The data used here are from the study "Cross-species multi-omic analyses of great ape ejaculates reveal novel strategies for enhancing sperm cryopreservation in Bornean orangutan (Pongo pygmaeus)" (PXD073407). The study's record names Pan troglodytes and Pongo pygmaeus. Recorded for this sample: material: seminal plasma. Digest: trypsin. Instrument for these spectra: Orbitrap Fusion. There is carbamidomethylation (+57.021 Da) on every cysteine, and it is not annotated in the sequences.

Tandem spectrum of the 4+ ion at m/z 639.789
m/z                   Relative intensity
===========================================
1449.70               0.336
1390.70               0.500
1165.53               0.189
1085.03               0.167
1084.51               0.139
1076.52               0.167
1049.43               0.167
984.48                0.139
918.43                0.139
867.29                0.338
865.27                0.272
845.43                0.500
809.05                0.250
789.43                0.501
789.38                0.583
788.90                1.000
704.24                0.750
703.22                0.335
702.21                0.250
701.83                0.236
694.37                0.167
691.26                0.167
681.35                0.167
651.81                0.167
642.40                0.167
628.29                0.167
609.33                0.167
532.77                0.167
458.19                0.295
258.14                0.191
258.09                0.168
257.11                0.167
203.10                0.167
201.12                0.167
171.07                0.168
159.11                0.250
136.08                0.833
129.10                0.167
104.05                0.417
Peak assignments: 1390.70 y11, 788.90 y13++ +SV, 845.43 y14++ +L, 984.48 y16++ +DY, 1084.51 y18++ +AE, 809.05 y20+++ +PC, 704.24 b6, 867.29 b7 +Y, 129.10 y1-H2O, 918.43 y7-H2O, 201.12 internal-LS, 104.05 immonium M, 136.08 immonium Y
Likeliest peptide: MPCAEDYLSVVLNQLCVLHEK with a calcium ion in place of two protons (+37.947 Da) (unlocalised) [weak]
Neutral mass: 2555.127 Da